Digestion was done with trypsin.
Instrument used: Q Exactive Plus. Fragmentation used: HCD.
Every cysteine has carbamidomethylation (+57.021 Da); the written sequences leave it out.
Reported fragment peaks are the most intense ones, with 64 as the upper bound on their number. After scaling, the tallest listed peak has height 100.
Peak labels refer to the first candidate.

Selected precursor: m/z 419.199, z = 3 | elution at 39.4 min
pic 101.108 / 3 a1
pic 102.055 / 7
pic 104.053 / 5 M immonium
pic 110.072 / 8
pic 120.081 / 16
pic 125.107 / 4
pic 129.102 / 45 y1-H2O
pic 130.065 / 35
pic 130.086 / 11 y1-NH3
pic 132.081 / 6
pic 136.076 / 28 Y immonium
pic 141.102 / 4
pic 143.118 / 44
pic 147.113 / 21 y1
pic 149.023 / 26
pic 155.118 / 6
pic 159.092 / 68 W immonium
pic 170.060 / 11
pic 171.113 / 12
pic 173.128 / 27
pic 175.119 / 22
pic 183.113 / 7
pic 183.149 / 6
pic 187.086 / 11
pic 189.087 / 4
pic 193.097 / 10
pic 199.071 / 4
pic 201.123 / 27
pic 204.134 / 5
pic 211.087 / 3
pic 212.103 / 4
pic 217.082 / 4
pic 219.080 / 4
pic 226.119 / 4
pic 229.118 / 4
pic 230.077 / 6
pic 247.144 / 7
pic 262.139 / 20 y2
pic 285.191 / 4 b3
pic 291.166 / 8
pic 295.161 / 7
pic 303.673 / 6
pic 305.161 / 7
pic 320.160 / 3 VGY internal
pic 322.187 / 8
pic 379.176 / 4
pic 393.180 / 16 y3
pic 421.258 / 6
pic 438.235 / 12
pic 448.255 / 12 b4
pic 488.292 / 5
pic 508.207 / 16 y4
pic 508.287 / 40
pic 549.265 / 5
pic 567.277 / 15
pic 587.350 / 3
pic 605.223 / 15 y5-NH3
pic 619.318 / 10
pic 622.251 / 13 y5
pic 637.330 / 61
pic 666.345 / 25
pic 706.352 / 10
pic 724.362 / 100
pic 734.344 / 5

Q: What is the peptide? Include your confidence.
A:
1. KVGYWNDMDK	99%

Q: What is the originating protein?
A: Glutamate receptor (A0A480ECV5), residues 386 to 395 (other genes whose proteins hold it: 10).

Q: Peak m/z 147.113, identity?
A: The annotation at m/z 147.113 is y1, which stands for the last residue (K), charge 1+.